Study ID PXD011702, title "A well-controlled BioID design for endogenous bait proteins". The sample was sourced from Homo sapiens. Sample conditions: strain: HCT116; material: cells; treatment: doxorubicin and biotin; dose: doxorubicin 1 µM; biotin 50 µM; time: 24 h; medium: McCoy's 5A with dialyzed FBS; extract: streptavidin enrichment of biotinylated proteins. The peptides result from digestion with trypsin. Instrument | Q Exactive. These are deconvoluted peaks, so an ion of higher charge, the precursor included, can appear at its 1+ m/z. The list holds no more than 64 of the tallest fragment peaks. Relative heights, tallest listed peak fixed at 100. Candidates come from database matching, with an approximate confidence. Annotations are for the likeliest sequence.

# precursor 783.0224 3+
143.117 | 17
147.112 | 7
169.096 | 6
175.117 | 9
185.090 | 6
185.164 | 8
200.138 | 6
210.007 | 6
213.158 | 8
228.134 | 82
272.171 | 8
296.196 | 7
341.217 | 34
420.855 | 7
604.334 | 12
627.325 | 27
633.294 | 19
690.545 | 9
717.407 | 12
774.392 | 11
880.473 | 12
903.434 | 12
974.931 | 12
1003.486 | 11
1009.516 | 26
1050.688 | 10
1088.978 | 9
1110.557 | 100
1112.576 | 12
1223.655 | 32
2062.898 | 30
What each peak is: 175.117 (y1+); 627.325 (y5+); 774.392 (y6+); 903.434 (y7+); 974.931 (y18++); 2062.898 (y20+); 1088.978 (y21++); 143.117 (a2+)
Best hit: GLNGGGGGGSHFDSPFEFGFTFR
Chance of being right: 90%
Theoretical neutral mass: 2346.0454 Da; Mass error: -0.0 ppm; Backbone bonds with an ion: 7 of 22; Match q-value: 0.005; Protein: DnaJ homolog subfamily B member 6 (DNAJB6, O75190); Peptide ends: one end was not made by the enzyme